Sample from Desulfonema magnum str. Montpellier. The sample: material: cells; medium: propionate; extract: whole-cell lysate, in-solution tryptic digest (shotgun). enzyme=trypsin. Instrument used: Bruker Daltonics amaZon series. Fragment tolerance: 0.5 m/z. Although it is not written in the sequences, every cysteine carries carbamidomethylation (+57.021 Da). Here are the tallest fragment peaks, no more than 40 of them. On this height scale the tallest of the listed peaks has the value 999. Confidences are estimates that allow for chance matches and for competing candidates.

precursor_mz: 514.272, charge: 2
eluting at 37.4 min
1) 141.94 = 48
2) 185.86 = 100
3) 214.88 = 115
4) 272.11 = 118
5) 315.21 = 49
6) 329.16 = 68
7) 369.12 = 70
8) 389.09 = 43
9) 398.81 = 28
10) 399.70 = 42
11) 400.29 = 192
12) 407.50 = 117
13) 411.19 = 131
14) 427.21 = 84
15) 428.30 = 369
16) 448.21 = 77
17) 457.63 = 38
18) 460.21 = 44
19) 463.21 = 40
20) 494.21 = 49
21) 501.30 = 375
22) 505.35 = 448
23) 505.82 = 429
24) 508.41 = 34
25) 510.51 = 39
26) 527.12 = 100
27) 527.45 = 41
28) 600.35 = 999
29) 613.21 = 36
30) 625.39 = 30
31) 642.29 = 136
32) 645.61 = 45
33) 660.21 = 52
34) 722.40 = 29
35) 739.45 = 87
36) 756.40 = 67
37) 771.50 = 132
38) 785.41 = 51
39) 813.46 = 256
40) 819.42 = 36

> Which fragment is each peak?
272.11 y2 +PR; 501.30 y4 +DN; 600.35 y5 +V; 813.46 y7 +NV; 407.50 y7^2+; 329.16 b3 +ITN; 428.30 b4 +V; 527.12 b5 +V; 642.29 b6 +D; 756.40 b7 +N; 369.12 y3-NH3; 411.19 b4-NH3; 625.39 b6-NH3; 739.45 b7-NH3; 400.29 a4; 505.35 parent-H2O^2+

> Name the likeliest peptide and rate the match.
ITNVVDNPR
Estimated probability: 99%

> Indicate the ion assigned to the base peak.
The signal at m/z 600.35 is annotated y5: the last 5 residues (VDNPR), charge 1+.

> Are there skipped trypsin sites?
Missed cleavages: none.

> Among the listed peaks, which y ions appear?
y2, y4, y5 and y7.